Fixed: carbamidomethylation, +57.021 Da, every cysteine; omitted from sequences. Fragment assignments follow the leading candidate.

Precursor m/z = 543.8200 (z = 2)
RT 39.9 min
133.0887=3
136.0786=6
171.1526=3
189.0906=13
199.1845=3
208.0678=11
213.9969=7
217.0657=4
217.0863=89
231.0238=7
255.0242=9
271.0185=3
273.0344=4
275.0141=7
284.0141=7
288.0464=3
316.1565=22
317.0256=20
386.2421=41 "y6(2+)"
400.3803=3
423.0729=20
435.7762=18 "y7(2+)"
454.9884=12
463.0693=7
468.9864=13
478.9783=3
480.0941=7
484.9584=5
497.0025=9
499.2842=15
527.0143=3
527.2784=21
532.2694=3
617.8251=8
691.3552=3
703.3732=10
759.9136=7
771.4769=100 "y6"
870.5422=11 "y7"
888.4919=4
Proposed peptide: TDVN(+0.98)IRVIR
Match probability: 0.55
Competing matches: something unlisted (0.45)
Neutral mass: 1085.625 Da

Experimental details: Sampled organism(s): Homo sapiens. Enzymatic digestion was performed using trypsin. The fragments were produced by HCD.